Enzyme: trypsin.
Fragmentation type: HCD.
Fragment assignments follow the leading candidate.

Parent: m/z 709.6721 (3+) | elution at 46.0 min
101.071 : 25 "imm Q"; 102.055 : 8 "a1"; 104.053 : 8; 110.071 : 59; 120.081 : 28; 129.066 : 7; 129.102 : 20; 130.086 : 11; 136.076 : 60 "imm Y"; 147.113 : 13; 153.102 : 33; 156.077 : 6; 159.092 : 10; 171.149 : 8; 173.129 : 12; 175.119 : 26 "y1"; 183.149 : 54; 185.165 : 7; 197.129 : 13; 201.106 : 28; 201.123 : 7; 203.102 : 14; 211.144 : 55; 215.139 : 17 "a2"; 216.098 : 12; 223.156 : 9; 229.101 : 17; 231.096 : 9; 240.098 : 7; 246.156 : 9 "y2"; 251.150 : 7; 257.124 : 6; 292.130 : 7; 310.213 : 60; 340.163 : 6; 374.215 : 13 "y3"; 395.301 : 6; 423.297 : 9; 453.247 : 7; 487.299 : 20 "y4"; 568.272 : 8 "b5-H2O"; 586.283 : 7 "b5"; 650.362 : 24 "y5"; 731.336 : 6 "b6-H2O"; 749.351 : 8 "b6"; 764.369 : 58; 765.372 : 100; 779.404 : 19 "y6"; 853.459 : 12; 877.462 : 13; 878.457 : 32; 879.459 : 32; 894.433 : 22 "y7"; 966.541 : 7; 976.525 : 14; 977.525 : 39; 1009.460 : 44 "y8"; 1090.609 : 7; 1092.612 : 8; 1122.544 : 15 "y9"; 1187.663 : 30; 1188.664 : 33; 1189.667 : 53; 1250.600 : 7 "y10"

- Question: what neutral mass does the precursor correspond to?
  From (m/z − 1.00728) × 3 we get 2125.994 Da.

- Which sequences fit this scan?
  ELSQQYQQLDDEYLQAR
Reliability: 99%

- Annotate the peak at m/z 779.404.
  The peak at m/z 779.404 is the ion y6, which here means the last 6 residues (EYLQAR), charge 1+.

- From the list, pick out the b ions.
  b5 and b6.